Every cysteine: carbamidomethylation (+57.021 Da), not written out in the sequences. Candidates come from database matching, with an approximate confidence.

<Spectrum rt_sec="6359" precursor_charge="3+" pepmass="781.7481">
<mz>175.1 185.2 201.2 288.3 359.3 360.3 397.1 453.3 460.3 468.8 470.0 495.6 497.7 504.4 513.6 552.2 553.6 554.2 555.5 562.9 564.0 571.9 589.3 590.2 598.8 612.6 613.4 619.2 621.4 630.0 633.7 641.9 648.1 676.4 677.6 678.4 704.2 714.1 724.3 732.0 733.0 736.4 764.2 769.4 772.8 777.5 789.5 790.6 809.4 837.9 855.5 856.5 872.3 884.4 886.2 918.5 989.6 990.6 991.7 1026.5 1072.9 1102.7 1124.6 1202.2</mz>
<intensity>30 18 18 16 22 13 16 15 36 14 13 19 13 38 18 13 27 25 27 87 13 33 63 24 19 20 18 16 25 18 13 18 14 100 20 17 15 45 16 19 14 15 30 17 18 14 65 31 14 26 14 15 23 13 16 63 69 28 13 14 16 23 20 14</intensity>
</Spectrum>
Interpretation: MDHSLGTLTSVVLAEISETAIR
Chance of being right: 0.99
Calculated mass: 2342.2152 Da; Explained intensity: 48%; Protein: Crp/Fnr family transcriptional regulator (BK022_05920, A0A1S1P8P8); Organism: Methylorubrum extorquens; Measured neutral mass: 2342.222 Da
Peak identities:
175.1	y1+
288.3	y2+
359.3	y3+
460.3	y4+
589.3	y5+
676.4	y6+
789.5	y7+
918.5	y8+
989.6	y9+
1102.7	y10+
855.5	b8+
571.9	b11++
621.4	b12++
453.3	b4-H2O+
562.9	b11-H2O++
612.6	b12-H2O++
590.2	y5+ iso1
790.6	y7+ iso1
990.6	y9+ iso1

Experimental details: The sample material stems from Methylorubrum extorquens PA1. The sample: strain: PA1; material: bacterial cells. The protease here was trypsin. For these measurements the instrument was Orbitrap Fusion and fragmentation was done by HCD. The fragment scans are low resolution (about ±0.5 m/z).